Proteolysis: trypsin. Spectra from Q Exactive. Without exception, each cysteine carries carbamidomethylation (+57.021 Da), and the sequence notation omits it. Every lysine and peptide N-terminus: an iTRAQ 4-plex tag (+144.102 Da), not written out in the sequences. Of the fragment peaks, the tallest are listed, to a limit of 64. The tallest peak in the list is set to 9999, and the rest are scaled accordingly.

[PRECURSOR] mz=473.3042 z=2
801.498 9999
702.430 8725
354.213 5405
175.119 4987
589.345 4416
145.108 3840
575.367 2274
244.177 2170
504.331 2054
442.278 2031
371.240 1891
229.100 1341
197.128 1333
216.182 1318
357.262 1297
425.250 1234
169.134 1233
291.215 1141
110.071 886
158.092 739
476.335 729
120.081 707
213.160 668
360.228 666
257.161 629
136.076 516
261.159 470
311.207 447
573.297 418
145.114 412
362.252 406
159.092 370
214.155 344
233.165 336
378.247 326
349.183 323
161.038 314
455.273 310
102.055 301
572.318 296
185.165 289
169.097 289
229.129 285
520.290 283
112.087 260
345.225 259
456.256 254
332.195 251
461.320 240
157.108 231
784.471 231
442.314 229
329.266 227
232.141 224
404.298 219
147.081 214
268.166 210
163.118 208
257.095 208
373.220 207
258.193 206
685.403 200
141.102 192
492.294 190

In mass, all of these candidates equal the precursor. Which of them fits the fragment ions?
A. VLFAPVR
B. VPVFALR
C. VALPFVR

Candidate A: VLFAPVR. Ion matches (b and y): 9 for A, 3 for B and 3 for C.

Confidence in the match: very strong, 99%
Marked peaks: 175.119 is y1, 371.240 is y3, 442.278 is y4, 589.345 is y5, 702.430 is y6, 244.177 is b1, 357.262 is b2, 504.331 is b3, 575.367 is b4, 157.108 is y1-H2O, 158.092 is y1-NH3, 257.161 is y2-NH3, 354.213 is y3-NH3, 425.250 is y4-NH3, 572.318 is y5-NH3, 685.403 is y6-NH3, 216.182 is a1, 329.266 is a2, 476.335 is a3, 141.102 is internal AP-CO, 169.097 is internal AP, 169.134 is internal PV-CO, 197.128 is internal PV, 233.165 is internal LF-CO, 261.159 is internal LF, 268.166 is internal APV, 332.195 is internal LFA, 112.087 is imm R-NH3, 120.081 is imm F, 145.108 is whole tag